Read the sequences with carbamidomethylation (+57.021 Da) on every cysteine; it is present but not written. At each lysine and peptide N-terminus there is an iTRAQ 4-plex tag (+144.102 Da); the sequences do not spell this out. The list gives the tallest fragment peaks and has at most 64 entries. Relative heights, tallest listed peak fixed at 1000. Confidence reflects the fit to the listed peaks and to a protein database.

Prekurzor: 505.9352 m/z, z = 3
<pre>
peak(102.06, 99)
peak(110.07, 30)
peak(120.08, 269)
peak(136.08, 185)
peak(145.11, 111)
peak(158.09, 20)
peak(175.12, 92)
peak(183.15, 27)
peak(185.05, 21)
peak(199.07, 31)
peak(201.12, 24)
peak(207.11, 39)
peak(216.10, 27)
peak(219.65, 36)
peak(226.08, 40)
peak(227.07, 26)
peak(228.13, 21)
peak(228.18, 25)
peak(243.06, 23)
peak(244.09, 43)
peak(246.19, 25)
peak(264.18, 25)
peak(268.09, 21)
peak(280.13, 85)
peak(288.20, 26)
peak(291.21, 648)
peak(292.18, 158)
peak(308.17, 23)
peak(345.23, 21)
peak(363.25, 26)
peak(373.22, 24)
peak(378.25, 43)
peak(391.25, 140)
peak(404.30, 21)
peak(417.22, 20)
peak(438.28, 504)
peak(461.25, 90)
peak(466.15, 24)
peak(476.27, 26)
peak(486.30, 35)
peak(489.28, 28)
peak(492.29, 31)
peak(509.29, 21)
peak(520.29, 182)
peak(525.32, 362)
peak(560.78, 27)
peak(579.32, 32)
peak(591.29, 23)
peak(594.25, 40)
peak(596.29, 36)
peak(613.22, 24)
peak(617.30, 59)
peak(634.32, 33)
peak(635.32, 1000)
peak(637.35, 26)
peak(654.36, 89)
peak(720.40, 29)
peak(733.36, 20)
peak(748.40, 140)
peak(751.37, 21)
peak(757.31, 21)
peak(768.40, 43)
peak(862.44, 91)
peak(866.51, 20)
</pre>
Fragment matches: 291.21 = y1 | 438.28 = y2 | 219.65 = y2^2+ | 525.32 = y3 | 654.36 = y4 | 768.40 = y5 | 292.18 = b1 | 391.25 = b2 | 520.29 = b3 | 635.32 = b4 | 748.40 = b5 | 862.44 = b6 | 751.37 = y5-17 | 617.30 = b4-18 | 264.18 = a1 | 363.25 = a2 | 492.29 = a3 | 720.40 = a5 | 216.10 = int(NE-28) | 226.08 = int(NE-18) | 228.13 = int(LN) | 244.09 = int(NE) | 102.06 = immonium E | 120.08 = immonium F | 145.11 = cleaved tag
Match: FVEDLNESFK
Confidence in the match: very strong, 99%
Also possible: none
Mods: only the fixed ones
Elemental formula: C64[13C]6H106N14[15N]2O21
Monoisotopic mass: 1514.7860 Da
Explained intensity: 75%
Cleavages seen: 9 of 9
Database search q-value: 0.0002
From protein: Protein disulfide-isomerase TMX3 (Tmx3, Q8BXZ1)
Residues: 30-39
Taxon: Mus musculus
Precursor neutral mass: 1514.784 Da
Peptide ends: one end was not made by the enzyme

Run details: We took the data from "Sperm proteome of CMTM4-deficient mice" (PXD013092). The sample comes from Mus musculus. Sample conditions: material: sperm; itraq mix: Cmtm4 knockout and wild type. Peptides were generated by digestion with trypsin. For these measurements the instrument was Q Exactive.